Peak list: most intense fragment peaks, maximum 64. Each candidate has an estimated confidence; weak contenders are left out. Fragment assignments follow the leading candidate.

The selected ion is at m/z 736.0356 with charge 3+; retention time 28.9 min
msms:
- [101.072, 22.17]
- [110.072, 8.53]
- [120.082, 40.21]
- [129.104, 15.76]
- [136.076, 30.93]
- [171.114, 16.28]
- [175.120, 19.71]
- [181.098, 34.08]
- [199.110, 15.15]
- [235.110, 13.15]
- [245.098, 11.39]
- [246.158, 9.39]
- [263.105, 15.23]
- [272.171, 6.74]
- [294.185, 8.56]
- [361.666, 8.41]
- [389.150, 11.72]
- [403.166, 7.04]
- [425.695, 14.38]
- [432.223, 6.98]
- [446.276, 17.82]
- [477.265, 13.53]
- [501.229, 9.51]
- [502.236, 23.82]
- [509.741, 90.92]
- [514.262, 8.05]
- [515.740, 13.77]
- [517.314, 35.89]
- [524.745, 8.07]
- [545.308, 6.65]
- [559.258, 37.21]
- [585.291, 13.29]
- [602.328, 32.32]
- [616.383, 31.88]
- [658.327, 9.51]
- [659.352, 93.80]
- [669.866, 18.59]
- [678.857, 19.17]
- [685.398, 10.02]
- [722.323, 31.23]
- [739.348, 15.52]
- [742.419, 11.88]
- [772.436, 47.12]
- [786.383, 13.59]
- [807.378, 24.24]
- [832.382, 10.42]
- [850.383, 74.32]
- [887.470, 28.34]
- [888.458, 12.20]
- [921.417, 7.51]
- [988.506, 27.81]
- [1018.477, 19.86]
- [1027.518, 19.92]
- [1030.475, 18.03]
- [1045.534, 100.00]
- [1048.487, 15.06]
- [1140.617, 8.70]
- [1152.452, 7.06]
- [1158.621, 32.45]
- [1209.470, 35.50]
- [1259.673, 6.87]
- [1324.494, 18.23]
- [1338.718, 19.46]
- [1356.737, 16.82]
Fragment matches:
* 175.120 = y1 +R
* 432.223 = y3 +QE
* 545.308 = y4 +L
* 602.328 = y5 +G
* 659.352 = y6 +G
* 772.436 = y7 +L
* 887.470 = y8 +D
* 988.506 = y9 +T
* 1045.534 = y10 +G
* 1158.621 = y11 +L
* 1259.673 = y12 +T
* 678.857 = y13 2+ +P
* 245.098 = b2 +M[Oxidation]P
* 403.166 = b4 +SA
* 502.236 = b5 +V
* 559.258 = b6 +G
* 722.323 = b7 +Y
* 850.383 = b8 +Q
* 1048.487 = b10 +PT
* 1027.518 = y10-H2O
* 514.262 = y10-H2O 2+
* 1140.617 = y11-H2O
* 1338.718 = y13-H2O
* 181.098 = b2-CH4SO
* 658.327 = b7-CH4SO
* 786.383 = b8-CH4SO
* 1030.475 = b10-H2O
* 171.114 = internal AV
* 199.110 = internal PT
* 585.291 = internal PTLGTD
* 101.072 = Q immonium
* 136.076 = Y immonium
Candidate peptides:
#1 M[Oxidation]PSAVGYQPTLGTDLGGLQER [0.95]
PTMs: oxidation on M1; Molecular formula: C94H152N26O33S; Calculated monoisotopic mass: 2205.0736 Da; Cleavages seen: 17 of 20

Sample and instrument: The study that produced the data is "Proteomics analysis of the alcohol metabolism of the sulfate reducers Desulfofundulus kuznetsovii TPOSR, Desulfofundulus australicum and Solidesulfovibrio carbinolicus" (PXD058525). The sample: material: cells; genotype: wild type; treatment: electron donor: ethanol; dose: 20 mM; medium: sulfate basal medium with cobalt and vitamin B12; time: mid-exponential phase. Proteins were proteolysed with trypsin. Instrument = Orbitrap Exploris 480; fragmentation = HCD.